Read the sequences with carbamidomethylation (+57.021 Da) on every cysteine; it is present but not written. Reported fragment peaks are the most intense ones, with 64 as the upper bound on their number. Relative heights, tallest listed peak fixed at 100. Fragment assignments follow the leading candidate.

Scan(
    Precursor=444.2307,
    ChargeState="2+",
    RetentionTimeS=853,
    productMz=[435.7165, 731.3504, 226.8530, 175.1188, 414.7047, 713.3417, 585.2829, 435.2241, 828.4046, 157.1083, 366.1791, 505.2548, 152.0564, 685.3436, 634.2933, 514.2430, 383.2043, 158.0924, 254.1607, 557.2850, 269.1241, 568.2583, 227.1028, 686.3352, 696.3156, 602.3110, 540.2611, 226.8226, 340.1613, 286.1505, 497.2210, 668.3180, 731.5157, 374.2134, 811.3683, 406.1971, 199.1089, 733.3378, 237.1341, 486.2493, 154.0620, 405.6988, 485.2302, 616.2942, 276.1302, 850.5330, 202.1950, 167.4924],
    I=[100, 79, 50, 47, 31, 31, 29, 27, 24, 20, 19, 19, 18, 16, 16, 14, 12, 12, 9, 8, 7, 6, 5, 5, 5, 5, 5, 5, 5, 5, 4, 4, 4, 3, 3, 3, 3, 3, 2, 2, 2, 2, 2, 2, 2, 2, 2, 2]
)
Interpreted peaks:
y1 +R	175.12
y3 +AQ	374.21
y4 +M	505.25
y5 +E	634.29
y6 +P	731.35
y6(2+)	366.18
b2 +RP	254.16
b3 +E	383.20
b4 +M	514.24
b5 +A	585.28
b6 +Q	713.34
y1-H2O	157.11
y1-NH3	158.09
y2-NH3	286.15
y5-H2O	616.29
b2-NH3	237.13
b4-NH3	497.22
b5-NH3	568.26
b6-NH3	696.32
a4	486.25
a5	557.29
a6	685.34
prec-H2O(2+)	435.22
prec-NH3(2+)	435.72
internal-PE-CO	199.11
internal-PE	227.10
Assignment: RPEMAQR
Confidence: confident, 99%
PTMs: none
Protein's organism: Escherichia coli
Precursor neutral mass: 886.447 Da
Residues the ladder does not order: none

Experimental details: Biological source: Escherichia coli. Sample conditions: material: cells. For digestion, trypsin was used. The data were collected using HCD fragmentation.